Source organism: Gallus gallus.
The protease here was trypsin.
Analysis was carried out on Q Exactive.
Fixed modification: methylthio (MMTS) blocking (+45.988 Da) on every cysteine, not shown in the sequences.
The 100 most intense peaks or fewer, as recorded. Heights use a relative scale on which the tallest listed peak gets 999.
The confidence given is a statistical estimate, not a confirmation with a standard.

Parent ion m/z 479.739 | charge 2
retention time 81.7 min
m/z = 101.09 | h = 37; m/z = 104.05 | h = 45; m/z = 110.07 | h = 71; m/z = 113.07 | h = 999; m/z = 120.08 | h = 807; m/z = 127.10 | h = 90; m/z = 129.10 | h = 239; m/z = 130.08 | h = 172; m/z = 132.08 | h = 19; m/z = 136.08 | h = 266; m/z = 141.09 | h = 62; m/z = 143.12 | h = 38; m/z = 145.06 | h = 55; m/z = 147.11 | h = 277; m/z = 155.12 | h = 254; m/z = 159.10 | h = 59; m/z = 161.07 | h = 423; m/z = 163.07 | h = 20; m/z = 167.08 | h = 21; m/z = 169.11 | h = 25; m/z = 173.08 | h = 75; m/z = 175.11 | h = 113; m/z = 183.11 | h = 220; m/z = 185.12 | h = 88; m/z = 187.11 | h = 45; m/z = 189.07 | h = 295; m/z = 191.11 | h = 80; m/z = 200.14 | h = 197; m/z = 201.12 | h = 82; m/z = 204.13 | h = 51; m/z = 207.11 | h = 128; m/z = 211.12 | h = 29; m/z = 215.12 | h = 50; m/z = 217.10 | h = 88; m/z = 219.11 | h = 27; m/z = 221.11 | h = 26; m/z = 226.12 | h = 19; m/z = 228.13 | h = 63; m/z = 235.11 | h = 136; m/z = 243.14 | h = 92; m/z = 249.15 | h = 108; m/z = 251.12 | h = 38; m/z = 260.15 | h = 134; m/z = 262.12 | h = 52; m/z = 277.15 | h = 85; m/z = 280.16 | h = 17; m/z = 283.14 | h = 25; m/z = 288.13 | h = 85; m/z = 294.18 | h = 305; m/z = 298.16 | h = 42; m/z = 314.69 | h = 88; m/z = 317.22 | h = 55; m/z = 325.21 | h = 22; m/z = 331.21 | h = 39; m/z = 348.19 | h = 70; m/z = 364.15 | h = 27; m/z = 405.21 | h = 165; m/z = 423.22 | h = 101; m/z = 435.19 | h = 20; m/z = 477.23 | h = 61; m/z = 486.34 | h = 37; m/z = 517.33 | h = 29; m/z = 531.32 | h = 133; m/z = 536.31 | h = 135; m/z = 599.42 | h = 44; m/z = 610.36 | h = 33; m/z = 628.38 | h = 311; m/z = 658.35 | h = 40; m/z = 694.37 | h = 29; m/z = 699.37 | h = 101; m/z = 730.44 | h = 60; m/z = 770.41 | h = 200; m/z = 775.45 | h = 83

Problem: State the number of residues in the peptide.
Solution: Residues: 8.

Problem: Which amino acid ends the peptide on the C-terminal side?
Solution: Lysine, K.

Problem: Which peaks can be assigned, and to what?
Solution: 147.11: y1 +K; 294.18: y2 +F; 423.22: y3 +E; 536.31: y4 +I; 699.37: y5 +Y; 770.41: y6 +A; 189.07: b2 +GM; 129.10: y1-H2O; 405.21: y3-H2O; 161.07: a2; 348.19: int. AYI; 477.23: int. AYIE; 104.05: M immonium; 120.08: F immonium; 136.08: Y immonium

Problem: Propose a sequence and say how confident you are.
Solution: GMAYIEFK - 99%

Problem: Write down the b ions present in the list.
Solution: b2.